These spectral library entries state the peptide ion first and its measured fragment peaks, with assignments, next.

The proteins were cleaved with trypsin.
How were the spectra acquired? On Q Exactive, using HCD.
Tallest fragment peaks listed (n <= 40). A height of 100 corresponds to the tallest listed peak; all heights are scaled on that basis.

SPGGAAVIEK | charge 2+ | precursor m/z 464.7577
```
421.242; 100 y_9++
70.066; 83 immonium P
143.081; 81 AA internal
157.097; 68 a_2
559.320; 59
115.087; 58 AA-CO internal
744.425; 56 y_8
272.124; 48
658.389; 39
385.214; 38
185.092; 32 b_2
102.055; 30 immonium E
787.429; 27
541.308; 27
147.113; 23 y_1
441.246; 20
429.738; 17
201.087; 17
394.218; 16
129.102; 16 y_1-H2O
389.239; 15 y_3
687.403; 15 y_7
329.697; 14
201.123; 13
276.155; 13 y_2
640.377; 13
769.418; 12
72.082; 12 immonium V
356.192; 12
258.145; 11 y_2-H2O
86.097; 11 immonium L/I
155.081; 10 PG internal
175.119; 9
130.086; 9 y_1-NH3
280.163; 9
375.236; 8
242.113; 8 b_3
84.081; 7 immonium K-NH3
453.246; 7 PGGAAV internal
200.103; 7 GAA internal
```
ID confidence: 99%

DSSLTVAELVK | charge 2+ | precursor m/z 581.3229
```
759.461; 100 y_7
272.087; 69 b_3-H2O
86.097; 58 immonium L/I
173.128; 29 SL-CO internal
658.412; 26 y_6
254.077; 25
175.071; 25 a_2
559.346; 23 y_5
471.288; 19
872.545; 18 y_8
290.097; 16 b_3
147.113; 15 y_1
185.056; 15 b_2-H2O
201.124; 14 SL internal
203.066; 13 b_2
959.577; 12 y_9
385.173; 12 b_4-H2O
96.773; 11
514.287; 9
246.181; 9 y_2
185.164; 8
359.266; 8 y_3
314.172; 8 AEL internal
357.177; 8
488.307; 7 y_4
155.118; 7
215.139; 7 LT internal
130.050; 7
595.343; 6
775.409; 6
157.061; 6
496.277; 6
776.401; 6
157.133; 6
84.385; 6
130.086; 6 y_1-NH3
129.102; 5 y_1-H2O
84.081; 5 immonium K-NH3
185.128; 5
413.239; 5 VAEL internal
```
ID confidence: 99%

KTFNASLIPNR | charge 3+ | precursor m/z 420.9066
```
386.214; 100 y_3
175.119; 29 y_1
143.118; 28
120.081; 23 immonium F
98.097; 20
199.071; 20
762.415; 20 b_7
499.299; 14 y_4
643.412; 11
193.611; 11 y_3++
129.102; 11
369.187; 10 y_3-NH3
740.404; 10
649.327; 10 b_6
612.382; 9 y_5
562.298; 8 b_5
173.128; 8
217.133; 8
500.358; 8
110.072; 8
401.287; 7
631.318; 7 b_6-H2O
187.144; 7
387.270; 7
745.396; 6
181.061; 6
514.369; 6
147.113; 6
744.404; 6 b_7-H2O
393.222; 6
316.164; 6 b_6-H2O++
290.034; 5
632.311; 5
115.087; 5
289.162; 5 y_2
474.231; 5 b_4-NH3
274.187; 5
676.353; 4
739.404; 4
88.040; 4
```
ID confidence: 99%

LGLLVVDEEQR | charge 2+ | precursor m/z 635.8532
```
284.197; 100 b_3
185.165; 99
1058.583; 87
775.358; 78 y_6
874.425; 72 y_7
213.159; 65
201.123; 61
175.119; 58 y_1
129.102; 52
987.528; 50
788.425; 49
426.246; 48
817.439; 44
675.342; 43
136.076; 38
157.133; 32
120.081; 32
185.129; 32
200.139; 31
916.513; 30
1087.571; 30
676.286; 29 y_5
901.515; 27
171.113; 26 b_2
272.174; 26
102.055; 25 immonium E
560.317; 25
839.395; 22
712.406; 22
183.112; 22
242.150; 22
143.118; 21 a_2
449.236; 20
330.167; 20
371.194; 19
617.332; 18
574.290; 18
101.071; 18 immonium Q
110.072; 18
231.097; 18
```
ID confidence: 99%